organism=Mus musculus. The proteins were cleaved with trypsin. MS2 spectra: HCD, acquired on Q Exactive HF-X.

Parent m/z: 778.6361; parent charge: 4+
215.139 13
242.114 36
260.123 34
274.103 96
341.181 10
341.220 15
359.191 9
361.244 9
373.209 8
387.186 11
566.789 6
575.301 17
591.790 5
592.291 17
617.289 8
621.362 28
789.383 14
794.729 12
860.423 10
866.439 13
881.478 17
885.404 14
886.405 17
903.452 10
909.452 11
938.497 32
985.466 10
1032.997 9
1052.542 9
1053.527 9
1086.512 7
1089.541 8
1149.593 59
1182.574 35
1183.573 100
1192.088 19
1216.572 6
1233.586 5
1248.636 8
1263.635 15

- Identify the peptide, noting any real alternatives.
  SDALETLGFLNHYQMKNPNGPYPYTLK
Confidence in the match: very strong, 99%
Not ruled out: none found

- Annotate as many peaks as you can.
  b3 274.103, y10 1149.593, y20-H2O^2 1182.574, y8 938.497, y5 621.362, y10^2 575.301, y7 881.478, y11 1263.635, internal TL 215.139, y20^3 794.729, b4 387.186, a4 359.191, y17^2 1032.997, y9 1052.542, y3 361.244, y18^2 1089.541, y10-NH3^2 566.789

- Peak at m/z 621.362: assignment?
  The peak at m/z 621.362 is y5: the last 5 residues (PYTLK), charge 1+.

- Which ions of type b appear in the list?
  b3 and b4.

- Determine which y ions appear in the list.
  y3, y5, y7, y8, y9, y10, y11, y17, y18 and y20.

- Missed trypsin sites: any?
  1, on the C-terminal side of K16.